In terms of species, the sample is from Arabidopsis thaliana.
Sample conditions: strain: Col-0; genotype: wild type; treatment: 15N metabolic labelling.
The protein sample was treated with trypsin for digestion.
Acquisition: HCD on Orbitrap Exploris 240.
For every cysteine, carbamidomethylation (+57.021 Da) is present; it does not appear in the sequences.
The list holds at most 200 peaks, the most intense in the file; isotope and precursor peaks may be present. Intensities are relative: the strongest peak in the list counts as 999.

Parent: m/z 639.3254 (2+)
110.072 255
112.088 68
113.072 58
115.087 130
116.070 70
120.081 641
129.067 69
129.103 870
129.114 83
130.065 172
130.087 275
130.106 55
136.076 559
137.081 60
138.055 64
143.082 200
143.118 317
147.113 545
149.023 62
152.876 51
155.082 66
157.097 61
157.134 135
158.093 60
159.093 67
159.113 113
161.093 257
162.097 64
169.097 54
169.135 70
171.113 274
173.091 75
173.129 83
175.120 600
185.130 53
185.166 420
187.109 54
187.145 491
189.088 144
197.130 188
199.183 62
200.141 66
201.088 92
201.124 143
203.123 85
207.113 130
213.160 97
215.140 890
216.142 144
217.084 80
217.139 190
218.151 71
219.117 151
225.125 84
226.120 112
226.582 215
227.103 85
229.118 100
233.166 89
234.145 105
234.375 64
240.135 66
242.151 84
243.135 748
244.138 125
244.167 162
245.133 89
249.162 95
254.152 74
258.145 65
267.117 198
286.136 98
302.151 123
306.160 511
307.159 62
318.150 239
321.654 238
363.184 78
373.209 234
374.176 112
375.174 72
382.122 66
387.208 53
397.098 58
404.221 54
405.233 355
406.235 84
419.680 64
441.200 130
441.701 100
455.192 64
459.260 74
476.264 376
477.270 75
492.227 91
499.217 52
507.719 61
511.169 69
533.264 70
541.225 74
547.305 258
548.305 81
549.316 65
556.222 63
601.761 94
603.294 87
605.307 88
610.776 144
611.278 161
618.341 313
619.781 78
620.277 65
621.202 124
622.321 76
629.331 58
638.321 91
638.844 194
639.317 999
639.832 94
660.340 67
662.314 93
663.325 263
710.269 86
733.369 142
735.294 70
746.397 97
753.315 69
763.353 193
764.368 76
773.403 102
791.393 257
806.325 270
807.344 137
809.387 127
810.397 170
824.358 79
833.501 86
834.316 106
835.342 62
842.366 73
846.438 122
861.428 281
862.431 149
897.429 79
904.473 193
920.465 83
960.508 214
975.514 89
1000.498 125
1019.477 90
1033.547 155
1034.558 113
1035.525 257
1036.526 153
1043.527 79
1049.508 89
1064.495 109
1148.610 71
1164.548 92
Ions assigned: 147.113 (y(1)), 234.145 (y(2)), 663.325 (y(6)), 791.393 (y(7)), 904.473 (y(8)), 1035.525 (y(9)), 1164.548 (y(10)), 243.135 (b(2)), 374.176 (b(3)), 129.103 (y(1)-H2O), 130.087 (y(1)-NH3), 225.125 (b(2)-H2O), 215.140 (a(2)), 216.142 (a(2) 13C), 244.138 (b(2) 13C), 1036.526 (y(9) 13C)
Call: IEMIQDSNLSK (very high, 99%)
Calculated monoisotopic mass: 1276.6333 Da
Intensity explained: 21%
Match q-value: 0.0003
Source protein: Uncharacterized protein (At2g16460, A0A178VYD8)
Taxon: Arabidopsis thaliana
Precursor neutral mass: 1276.636 Da